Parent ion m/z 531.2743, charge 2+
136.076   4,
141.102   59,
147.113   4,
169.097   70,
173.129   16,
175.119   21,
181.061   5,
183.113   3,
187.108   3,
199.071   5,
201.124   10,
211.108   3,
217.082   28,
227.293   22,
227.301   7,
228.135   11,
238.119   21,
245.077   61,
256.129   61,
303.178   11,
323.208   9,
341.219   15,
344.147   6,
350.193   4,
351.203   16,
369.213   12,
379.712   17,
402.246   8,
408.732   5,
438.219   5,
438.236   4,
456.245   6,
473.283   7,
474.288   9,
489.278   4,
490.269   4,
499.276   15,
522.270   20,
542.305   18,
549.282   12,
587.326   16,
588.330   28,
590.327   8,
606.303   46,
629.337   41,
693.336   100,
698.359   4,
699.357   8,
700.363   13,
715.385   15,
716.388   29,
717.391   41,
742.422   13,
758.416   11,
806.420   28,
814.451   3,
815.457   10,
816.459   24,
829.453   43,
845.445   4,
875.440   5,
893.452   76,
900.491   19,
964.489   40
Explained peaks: a2 at 141.102, b2 at 169.097, internal SL-CO at 173.129, y1 at 175.119, internal SL-H2O at 183.113, internal SL at 201.124, a3 at 228.135, b3-H2O at 238.119, b3 at 256.129, a4 at 341.219, b4-H2O at 351.203, b4 at 369.213, y9-H2O++ at 438.219, b5-H2O at 438.236, b5 at 456.245, precursor-CH4SO++ at 499.276, precursor-H2O++ at 522.270, y6-CH4SO at 542.305, y5 at 549.282, y6 at 606.303, y7-CH4SO at 629.337, y7 at 693.336, y8-CH4SO at 742.422, y8 at 806.420, y9-CH4SO at 829.453, y9-H2O at 875.440, y9 at 893.452, y10-CH4SO at 900.491, y10 at 964.489
Call: PASLSGGAM(+15.99)VR
Chance of being right: 0.99
Other possibilities: nothing close
Modified residues: oxidation on M9
Molecular formula: C43H76N14O15S
Monoisotopic mass: 1060.5335 Da
Bond coverage: 7 of 10
Protein: Complement C1q tumor necrosis factor-related protein 5 (C1QTNF5, Q9BXJ0)
Position in protein: 188-198

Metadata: Sample: Homo sapiens. The digestion used trypsin. Setup: Orbitrap Exploris 480, HCD.